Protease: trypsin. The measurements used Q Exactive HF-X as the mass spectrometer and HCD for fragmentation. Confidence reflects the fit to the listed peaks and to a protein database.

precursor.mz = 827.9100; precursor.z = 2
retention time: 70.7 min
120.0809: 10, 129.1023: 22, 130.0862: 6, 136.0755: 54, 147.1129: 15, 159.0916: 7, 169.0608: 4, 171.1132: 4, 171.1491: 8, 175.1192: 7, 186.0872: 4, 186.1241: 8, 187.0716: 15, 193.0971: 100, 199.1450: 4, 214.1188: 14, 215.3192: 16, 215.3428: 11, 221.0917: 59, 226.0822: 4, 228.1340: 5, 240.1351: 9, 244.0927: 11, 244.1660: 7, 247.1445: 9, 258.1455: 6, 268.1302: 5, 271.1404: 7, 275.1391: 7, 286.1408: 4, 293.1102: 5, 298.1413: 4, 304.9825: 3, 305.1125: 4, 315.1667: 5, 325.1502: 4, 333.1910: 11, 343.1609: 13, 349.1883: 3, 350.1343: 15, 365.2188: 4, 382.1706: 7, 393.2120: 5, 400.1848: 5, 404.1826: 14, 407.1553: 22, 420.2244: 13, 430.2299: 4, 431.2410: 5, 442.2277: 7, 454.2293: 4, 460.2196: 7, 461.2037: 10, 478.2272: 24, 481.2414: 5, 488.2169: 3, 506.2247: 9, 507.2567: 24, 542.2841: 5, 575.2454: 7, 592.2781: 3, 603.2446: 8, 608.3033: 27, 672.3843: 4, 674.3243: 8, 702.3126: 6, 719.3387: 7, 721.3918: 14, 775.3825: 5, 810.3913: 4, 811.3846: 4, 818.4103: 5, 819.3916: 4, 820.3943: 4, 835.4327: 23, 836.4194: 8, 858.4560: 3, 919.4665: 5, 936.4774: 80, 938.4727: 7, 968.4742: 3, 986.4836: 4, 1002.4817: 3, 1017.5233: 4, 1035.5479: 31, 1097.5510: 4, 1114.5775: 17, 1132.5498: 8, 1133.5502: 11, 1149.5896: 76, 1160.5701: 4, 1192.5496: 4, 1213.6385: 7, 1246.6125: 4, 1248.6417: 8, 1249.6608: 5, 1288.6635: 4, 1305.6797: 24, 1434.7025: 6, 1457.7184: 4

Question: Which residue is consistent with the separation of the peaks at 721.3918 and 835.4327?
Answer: The step is 114.0409; asparagine (N) has residue mass 114.0429 and matches it.

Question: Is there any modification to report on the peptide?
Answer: No modifications to list.

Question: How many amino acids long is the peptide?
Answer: 15 residues long.

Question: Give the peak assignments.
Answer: y1-H2O (129.10), y1-NH3 (130.09), Imm-Y (136.08), y1 (147.11), Imm-W (159.09), EG-H2O internal (169.06), VN-CO internal (186.12), EG internal (187.07), a2 (193.10), VN internal (214.12), b2 (221.09), NL internal (228.13), EGV-H2O internal (268.13), GVN internal (271.14), EGV internal (286.14), NVT internal (315.17), y2 (333.19), b3 (350.13), EGVN internal (400.18), b4 (407.16), y3 (420.22), TNLT internal (430.23), a5 (478.23), b5-H2O (488.22), b5 (506.22), y4 (507.26), b6-NH3 (603.24), y5 (608.30), b7-NH3 (702.31), b7 (719.34), y6 (721.39), y7-NH3 (818.41), precursor-NH3++ (819.39), y7 (835.43), y8 (936.48), y9 (1035.55), y10 (1149.59), y12-NH3 (1288.66), y12 (1305.68)

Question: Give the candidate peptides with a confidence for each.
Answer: GYEGVNVTNLTSSWK, probability 99%

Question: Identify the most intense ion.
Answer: m/z 193.0971: a2, the first 2 residues (GY), charge 1+, minus CO.